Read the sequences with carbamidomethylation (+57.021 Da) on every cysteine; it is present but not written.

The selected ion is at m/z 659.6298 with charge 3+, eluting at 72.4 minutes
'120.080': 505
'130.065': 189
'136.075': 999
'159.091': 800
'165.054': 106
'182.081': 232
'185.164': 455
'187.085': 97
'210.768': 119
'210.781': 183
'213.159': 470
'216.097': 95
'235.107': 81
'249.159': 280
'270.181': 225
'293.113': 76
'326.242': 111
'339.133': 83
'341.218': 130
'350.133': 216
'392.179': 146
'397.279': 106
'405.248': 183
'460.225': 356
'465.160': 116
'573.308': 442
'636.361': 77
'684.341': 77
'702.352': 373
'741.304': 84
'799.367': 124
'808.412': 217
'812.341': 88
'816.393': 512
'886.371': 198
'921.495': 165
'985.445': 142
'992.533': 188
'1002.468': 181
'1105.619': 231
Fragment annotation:
460.225,y(4)
573.308,y(5)
702.352,y(6)
816.393,y(7)
1002.468,y(8)
392.179,b(3)
741.304,b(6)
684.341,y(6)-H2O
799.367,y(7)-NH3
985.445,y(8)-NH3
249.159,a(2)
235.107,internal AY
350.133,internal DAY
465.160,internal DAYD
136.075,immonium Y
159.091,immonium W
ID: YLDAYDYAWNEINNGR [90%]
Modified residues: none; Molecular formula: C89H121N23O29; Theoretical neutral mass: 1975.8701 Da; Precursor mass error: -1.3 ppm; Intensity explained: 52%; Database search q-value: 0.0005; From protein: Uncharacterized protein LOC116300277 (LOC116300277, A0A6P8I8T1); Observed mass: 1975.868 Da; Residues whose order the peaks leave open: Y1-D3, A4-D6, Y7-A8, N13-R16
Another precursor seems to contribute: VILALGDYLNVK, charge 2, m/z 659.39; its peaks: b(2) 213.159, b(3) 326.242, b(4) 397.279, y(7) 808.412, y(8) 921.495, y(9) 992.533, y(10) 1105.619

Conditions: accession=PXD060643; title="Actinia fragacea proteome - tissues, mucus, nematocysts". The analysed material came from Actinia fragacea. Sample conditions: material: nematocysts; extract: SDT buffer protein extract, trypsin digest. The proteins underwent trypsin digestion. The instrument used was Q Exactive HF.